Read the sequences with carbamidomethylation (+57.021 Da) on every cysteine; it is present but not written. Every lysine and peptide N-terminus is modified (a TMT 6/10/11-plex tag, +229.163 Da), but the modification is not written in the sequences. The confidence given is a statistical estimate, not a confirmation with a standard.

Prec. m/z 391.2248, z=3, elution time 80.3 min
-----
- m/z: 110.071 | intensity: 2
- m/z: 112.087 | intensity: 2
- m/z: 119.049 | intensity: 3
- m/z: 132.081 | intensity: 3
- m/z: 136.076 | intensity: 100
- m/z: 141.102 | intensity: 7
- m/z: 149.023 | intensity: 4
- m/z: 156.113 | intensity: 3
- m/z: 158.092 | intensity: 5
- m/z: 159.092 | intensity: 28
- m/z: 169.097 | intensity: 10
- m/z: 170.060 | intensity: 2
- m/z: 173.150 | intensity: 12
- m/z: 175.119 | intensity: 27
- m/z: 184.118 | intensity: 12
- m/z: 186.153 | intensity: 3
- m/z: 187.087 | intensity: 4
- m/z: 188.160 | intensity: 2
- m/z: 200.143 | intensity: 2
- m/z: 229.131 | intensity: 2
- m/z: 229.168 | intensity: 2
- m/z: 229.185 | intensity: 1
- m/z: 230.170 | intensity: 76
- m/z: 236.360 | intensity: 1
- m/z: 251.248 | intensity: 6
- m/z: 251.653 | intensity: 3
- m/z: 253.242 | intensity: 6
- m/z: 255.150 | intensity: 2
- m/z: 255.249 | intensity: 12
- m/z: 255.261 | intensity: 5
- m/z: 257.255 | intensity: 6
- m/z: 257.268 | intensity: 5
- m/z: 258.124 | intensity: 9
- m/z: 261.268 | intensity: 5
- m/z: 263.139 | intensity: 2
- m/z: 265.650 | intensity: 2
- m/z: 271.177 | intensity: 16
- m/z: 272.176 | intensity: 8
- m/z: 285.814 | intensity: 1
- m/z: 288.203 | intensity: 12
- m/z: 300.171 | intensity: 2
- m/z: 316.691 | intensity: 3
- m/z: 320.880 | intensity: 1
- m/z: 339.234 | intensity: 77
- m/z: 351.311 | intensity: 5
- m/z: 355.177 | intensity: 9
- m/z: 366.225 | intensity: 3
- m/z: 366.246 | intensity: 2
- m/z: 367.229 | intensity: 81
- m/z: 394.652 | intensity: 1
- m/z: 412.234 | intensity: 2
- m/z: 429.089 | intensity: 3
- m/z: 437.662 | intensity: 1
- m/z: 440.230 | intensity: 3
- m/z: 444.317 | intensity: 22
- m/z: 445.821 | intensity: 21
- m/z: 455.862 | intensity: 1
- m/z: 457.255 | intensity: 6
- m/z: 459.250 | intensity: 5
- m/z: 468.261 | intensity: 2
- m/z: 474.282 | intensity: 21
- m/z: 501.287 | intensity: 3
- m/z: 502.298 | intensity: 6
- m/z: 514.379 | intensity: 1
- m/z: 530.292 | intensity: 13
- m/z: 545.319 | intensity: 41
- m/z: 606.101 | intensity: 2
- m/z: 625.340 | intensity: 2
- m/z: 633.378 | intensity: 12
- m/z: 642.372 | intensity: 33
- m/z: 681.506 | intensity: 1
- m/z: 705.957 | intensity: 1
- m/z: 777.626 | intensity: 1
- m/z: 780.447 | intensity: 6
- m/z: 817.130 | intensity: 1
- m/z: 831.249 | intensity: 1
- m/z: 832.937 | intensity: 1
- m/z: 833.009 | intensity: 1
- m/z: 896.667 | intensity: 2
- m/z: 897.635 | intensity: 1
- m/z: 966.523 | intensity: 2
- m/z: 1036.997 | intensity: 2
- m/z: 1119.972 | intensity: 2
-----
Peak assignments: y1 175.119, y2 288.203, y3 474.282, y4 545.319, y5 642.372, b1 367.229, b1²⁺ 184.118, b2 530.292, b2²⁺ 265.650, y1-NH3 158.092, y2-NH3 271.177, y3-NH3 457.255, y3-NH3²⁺ 229.131, y5-NH3 625.340, a1 339.234, a2 502.298, internal-PA-CO 141.102, internal-PA 169.097, internal-AW 258.124, internal-WL-CO 272.176, internal-WL 300.171, internal-PAW 355.177, internal-PAWL 468.261, immonium H 110.071, immonium R-NH3 112.087, immonium Y 136.076, immonium W 159.092, cleaved tag 230.170
ID: HYPAWLR (almost certain, 99%)
Modified residues: only the fixed ones | Elemental formula: C54[13C]4H83N14[15N]O11 | Calculated monoisotopic mass: 1170.6501 Da | Precursor mass error: +2.1 ppm | Intensity explained: 75% | Cleavages seen: 6 of 6 | Protein match: Zgc:64106 (A0A3Q2EBU8) | Taxon: Cyprinodon variegatus | Measured neutral mass: 1170.653 Da | Stretches of unproven order: none

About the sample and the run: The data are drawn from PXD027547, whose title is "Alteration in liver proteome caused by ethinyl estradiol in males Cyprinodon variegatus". This one is from Cyprinodon variegatus. Experimental condition: run type: fraction series; material: liver; sex: male; TMT mix: 5 ethinyl estradiol 100 ng/L pools and 5 solvent control (DMSO) pools; time: 7 days exposure. The peptides result from digestion with trypsin. Measured on LTQ Orbitrap Elite.